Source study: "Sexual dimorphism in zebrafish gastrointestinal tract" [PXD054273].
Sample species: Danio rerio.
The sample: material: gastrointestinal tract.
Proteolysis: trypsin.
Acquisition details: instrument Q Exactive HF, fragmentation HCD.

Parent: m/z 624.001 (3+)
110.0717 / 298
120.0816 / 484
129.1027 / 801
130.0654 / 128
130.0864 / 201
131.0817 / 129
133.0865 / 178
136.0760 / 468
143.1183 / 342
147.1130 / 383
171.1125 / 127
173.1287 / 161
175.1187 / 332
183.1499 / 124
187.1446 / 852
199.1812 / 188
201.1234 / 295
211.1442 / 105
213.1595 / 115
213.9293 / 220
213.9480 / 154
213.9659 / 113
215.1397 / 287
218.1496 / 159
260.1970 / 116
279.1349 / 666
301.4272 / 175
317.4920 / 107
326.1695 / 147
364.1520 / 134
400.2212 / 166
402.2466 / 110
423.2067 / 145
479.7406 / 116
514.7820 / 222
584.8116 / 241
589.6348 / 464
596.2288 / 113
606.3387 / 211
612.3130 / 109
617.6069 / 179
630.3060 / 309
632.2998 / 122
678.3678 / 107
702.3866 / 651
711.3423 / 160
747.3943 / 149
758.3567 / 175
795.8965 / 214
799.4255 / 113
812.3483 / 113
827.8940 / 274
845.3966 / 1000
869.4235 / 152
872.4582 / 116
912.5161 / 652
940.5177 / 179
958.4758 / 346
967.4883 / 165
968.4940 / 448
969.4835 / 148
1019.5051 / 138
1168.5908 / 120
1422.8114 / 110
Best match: KTFPLDPLISQSC[+57.0215]HVK
Confidence: 99%
Other candidates: none
Modified residues: carbamidomethylation on C13 | Formula: C84H136N22O24S | Calculated monoisotopic mass: 1868.9819 Da | Backbone bonds with an ion: 8 of 15 | From protein: Tetraspanin (cd81b, Q6AZB9) | Taxon: Danio rerio | Observed mass: 1868.981 Da | Order not shown by the fragments: K1-F3, P4-D6, S12-V15
Fragment annotation:
- 147.1130: y1+
- 630.3060: y5+
- 758.3567: y6+
- 845.3966: y7+
- 423.2067: y7++
- 958.4758: y8+
- 479.7406: y8++
- 584.8116: y10++
- 747.3943: y13++
- 702.3866: b6+
- 799.4255: b7+
- 400.2212: b7++
- 912.5161: b8+
- 129.1027: y1-H2O+
- 130.0864: y1-NH3+
- 326.1695: internal PLD
- 110.0717: immonium H
- 120.0816: immonium F